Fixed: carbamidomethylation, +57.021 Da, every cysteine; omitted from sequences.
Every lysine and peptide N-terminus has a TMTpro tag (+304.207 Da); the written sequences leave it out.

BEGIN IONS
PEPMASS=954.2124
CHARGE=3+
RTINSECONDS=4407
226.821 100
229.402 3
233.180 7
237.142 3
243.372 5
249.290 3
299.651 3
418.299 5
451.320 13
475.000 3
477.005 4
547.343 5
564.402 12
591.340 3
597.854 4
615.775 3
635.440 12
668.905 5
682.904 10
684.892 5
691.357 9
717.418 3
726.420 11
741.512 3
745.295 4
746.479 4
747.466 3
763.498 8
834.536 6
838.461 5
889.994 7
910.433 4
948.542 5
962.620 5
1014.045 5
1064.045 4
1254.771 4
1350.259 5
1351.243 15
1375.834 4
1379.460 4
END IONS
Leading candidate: AEADKAGLSPTEFTAQALK
Confidence: 99%
Modifications: only the fixed ones
Molecular formula: C109[13C]21H213N25[15N]6O39
Calculated monoisotopic mass: 2859.6164 Da
Precursor mass error: -0.3 ppm
Intensity explained: 34%
Backbone bonds with an ion: 10 of 18
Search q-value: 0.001
Peak annotations: y1 = 451.320, y2 = 564.402, b6²⁺ = 597.854, y3 = 635.440, b8²⁺ = 682.904, b4 = 691.357, b9-H2O²⁺ = 717.418, b9²⁺ = 726.420, y4-NH3 = 746.479, y4 = 763.498, y5 = 834.536, b12²⁺ = 889.994, parent-NH3³⁺ = 948.542, b14²⁺ = 1014.045

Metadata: Protein digestion was performed with trypsin. Data were collected on Orbitrap Fusion Lumos.